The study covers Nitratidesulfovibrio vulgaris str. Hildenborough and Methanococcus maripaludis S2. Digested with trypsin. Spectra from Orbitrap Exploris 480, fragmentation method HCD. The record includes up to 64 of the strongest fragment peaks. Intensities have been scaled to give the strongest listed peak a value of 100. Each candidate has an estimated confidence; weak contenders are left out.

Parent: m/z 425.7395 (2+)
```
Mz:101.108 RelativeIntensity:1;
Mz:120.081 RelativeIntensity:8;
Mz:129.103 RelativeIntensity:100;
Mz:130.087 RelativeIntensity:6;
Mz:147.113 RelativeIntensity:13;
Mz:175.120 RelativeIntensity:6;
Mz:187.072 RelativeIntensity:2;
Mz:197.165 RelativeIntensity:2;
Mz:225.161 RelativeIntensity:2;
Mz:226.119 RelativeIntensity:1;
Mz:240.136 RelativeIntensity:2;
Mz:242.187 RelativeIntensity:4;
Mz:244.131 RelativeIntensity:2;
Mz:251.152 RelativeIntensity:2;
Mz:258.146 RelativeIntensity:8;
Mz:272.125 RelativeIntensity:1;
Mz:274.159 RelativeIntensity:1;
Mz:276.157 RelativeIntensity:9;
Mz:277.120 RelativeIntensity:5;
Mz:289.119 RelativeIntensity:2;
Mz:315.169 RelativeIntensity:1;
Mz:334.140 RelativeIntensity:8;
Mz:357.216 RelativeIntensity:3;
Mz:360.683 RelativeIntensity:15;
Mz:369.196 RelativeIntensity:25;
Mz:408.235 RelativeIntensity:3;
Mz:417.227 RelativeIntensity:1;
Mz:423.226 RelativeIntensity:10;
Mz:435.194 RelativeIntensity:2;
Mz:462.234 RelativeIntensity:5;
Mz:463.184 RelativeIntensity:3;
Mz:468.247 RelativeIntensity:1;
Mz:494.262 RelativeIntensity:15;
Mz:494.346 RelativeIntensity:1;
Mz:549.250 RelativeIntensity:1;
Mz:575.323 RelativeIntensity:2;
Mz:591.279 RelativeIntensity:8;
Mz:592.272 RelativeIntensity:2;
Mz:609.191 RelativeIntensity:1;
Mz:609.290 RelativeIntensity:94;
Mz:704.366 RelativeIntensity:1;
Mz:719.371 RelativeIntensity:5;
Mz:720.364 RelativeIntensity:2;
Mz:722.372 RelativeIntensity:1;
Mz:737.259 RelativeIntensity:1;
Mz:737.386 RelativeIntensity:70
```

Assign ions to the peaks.
K immonium (101.108); F immonium (120.081); y1-H2O (129.103); y1-NH3 (130.087); y1 (147.113); DA internal (187.072); b2-NH3 (225.161); b2 (242.187); KD internal (244.131); y2-H2O (258.146); y2 (276.157); FE internal (277.120); KDA internal (315.169); DAF internal (334.140); b3 (357.216); y6-NH3 2+ (360.683); y6 2+ (369.196); precursor-NH3 2+ (417.227); y3 (423.226); KDAF internal (462.234); DAFE internal (463.184); y4 (494.262); b5 (575.323); y5-H2O (591.279); y5 (609.290); b6 (704.366); y6-H2O (719.371); y6-NH3 (720.364); y6 (737.386)

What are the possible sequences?
1) IKDAFEK [0.99]